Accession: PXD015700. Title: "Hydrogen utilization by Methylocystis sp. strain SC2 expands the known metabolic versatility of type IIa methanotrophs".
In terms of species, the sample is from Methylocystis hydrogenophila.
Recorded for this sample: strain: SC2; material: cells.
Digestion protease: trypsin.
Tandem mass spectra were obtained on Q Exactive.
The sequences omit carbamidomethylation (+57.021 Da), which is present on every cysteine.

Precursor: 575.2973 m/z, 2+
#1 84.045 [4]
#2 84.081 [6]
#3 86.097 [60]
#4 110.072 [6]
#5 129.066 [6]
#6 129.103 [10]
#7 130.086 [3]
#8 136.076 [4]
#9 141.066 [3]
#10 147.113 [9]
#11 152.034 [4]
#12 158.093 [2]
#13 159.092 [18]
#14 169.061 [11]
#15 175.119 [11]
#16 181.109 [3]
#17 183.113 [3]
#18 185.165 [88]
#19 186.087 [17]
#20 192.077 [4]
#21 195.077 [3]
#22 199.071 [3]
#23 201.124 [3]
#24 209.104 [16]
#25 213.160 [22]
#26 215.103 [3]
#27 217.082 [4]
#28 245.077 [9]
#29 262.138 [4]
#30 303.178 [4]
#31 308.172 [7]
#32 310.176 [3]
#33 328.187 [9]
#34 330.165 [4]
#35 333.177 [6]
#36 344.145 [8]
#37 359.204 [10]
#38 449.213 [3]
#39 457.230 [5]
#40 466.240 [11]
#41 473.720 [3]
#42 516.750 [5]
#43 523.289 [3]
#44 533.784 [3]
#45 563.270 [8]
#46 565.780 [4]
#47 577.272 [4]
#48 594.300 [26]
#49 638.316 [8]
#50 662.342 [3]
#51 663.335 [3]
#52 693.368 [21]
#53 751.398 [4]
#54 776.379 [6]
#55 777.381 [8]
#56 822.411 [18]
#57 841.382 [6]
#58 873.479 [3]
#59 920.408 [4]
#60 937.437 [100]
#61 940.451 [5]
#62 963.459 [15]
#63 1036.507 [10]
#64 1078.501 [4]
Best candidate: LVDEVQYQR
Probability correct: 99%
Not ruled out: none
Modifications: none; Matched intensity: 64%; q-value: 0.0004; Precursor neutral mass: 1148.580 Da; Stretches of unproven order: none
Fragment ions: imm(E-H2O) at 84.045; imm(L/I) at 86.097; imm(Y) at 136.076; y1-NH3 at 158.093; y1 at 175.119; a2 at 185.165; b2 at 213.160; int. VD at 215.103; int. DE-CO at 217.082; int. DE at 245.077; y2 at 303.178; b3-H2O at 310.176; b3 at 328.187; int. VDE at 344.145; y3-NH3 at 449.213; b4 at 457.230; y3 at 466.240; y4-NH3 at 577.272; y4 at 594.300; y5 at 693.368; y6 at 822.411; y7-NH3 at 920.408; y7 at 937.437; y8 at 1036.507